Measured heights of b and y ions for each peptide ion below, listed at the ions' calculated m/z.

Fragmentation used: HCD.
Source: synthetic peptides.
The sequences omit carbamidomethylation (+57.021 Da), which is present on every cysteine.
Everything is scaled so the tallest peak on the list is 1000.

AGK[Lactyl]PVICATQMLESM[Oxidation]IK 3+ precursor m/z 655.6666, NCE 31
(329.182 1000) b3; (638.387 922) b6; (147.113 769) y1;
(623.307 641) y5; (525.303 474) b5; (129.066 371) b2;
(494.264 310) y4; (736.391 306) y6; (260.197 165) y2;
(498.249 161) y8++; (319.697 130) b6++; (312.157 88) y5++;
(818.909 76) y14++; (995.490 64) y8; (1167.575 52) y10;
(407.232 40) y3; (970.503 37) b9; (798.418 36) b7;
(426.235 27) b4

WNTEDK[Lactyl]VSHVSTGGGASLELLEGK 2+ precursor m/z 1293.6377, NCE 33
(446.261 1000) y4; (204.134 999) y2; (1318.685 986) y14;
(333.177 840) y3; (559.345 829) y5; (1268.591 786) b10;
(1169.522 779) b9; (1641.844 673) y17; (688.388 460) y6;
(1130.605 431) y12; (1417.753 357) y15; (1014.469 323) b19++;
(1554.812 298) y16; (888.504 288) y8; (301.130 270) b2;
(1231.653 263) y13; (971.018 213) y19++; (846.363 194) b6;
(402.177 193) b3; (1698.772 186) b16; (1740.913 184) y18;
(147.113 178) y1; (1355.623 174) b11; (945.431 169) b7;
(801.472 168) y7; (1016.562 155) y10; (646.247 154) b5;
(893.406 151) b17++; (1073.584 139) y11; (1456.670 139) b12;
(1513.692 122) b13; (849.890 117) b16++; (1143.577 112) y22++;
(949.948 83) b18++; (1028.531 82) y20++; (531.220 81) b4;
(1627.735 78) b15

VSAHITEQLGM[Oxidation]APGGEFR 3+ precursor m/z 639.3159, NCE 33
(662.326 1000) y6; (331.666 301) y6++; (866.437 279) b8;
(733.359 268) b15++; (733.363 268) y7; (565.273 221) y5;
(1036.542 160) b10; (322.187 136) y2; (508.288 123) b5;
(937.420 111) y9; (395.204 99) b4; (175.119 98) y1;
(738.378 97) b7; (979.521 87) b9; (433.722 80) b8++;
(880.398 80) y8; (518.775 77) b10++; (609.336 47) b6;
(1050.504 40) y10; (508.251 39) y4; (187.108 33) b2;
(1183.578 26) b11; (490.264 21) b9++; (367.185 20) y7++;
(1254.615 18) b12; (1408.653 13) y13; (1408.689 13) b14;
(369.693 12) b7++; (258.145 11) b3; (283.140 11) y5++;
(226.119 10) y3++; (761.372 8) y14++; (797.880 8) b16++

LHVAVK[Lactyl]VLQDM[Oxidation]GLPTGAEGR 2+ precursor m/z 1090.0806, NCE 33
(251.150 1000) b2; (350.219 734) b3; (687.342 558) y7;
(421.256 433) b4; (720.440 398) b6; (520.324 291) b5;
(819.509 232) b7; (1360.653 184) y13; (232.140 139) y2;
(1459.721 129) y14; (857.448 110) y9; (1829.943 108) y17;
(1004.483 107) y10; (1659.837 99) y15; (489.242 99) y5;
(175.119 94) y1; (1247.568 93) y12; (1119.510 87) y11;
(932.593 84) b8; (361.183 39) y3; (800.426 39) y8;
(1758.906 38) y16; (1379.735 35) b12; (432.220 33) y4;
(1060.651 27) b9; (1929.011 26) y18; (1175.678 24) b10;
(1492.819 22) b13; (590.289 20) y6

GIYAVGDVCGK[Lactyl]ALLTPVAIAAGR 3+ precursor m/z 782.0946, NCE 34
(754.457 1000) y8; (855.505 580) y9; (175.119 406) y1;
(968.589 378) y10; (334.176 296) b3; (405.213 261) b4;
(558.336 236) y6; (1152.710 179) y12; (1081.673 158) y11;
(487.299 149) y5; (374.215 128) y4; (171.113 122) b2;
(428.256 89) y9++; (377.732 80) y8++; (657.404 63) y7;
(1409.848 60) y14; (504.282 57) b5